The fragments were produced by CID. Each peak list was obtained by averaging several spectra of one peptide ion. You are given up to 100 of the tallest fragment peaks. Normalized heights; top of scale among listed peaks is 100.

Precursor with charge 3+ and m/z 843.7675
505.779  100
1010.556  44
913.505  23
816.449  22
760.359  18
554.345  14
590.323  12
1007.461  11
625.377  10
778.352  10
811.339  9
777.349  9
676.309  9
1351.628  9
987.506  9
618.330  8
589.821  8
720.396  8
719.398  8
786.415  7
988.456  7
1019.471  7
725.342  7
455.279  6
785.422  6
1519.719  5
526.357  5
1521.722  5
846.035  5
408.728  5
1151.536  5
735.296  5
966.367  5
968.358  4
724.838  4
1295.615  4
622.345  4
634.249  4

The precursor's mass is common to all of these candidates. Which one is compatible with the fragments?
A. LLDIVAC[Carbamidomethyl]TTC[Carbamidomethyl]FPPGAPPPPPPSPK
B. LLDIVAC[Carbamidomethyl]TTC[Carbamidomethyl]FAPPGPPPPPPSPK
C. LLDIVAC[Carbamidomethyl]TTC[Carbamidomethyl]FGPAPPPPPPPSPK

C.

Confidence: 99%
Peaks accounted for:
y8++: 408.728
b4: 455.279
y10++: 505.779
a5: 526.357
b5: 554.345
y12++: 589.821
y13++: 618.330
y6: 622.345
b6: 625.377
y7: 719.398
y8: 816.449
y9: 913.505
b9: 987.506
y19++: 988.456
y10: 1010.556
b12: 1351.628
b14: 1519.719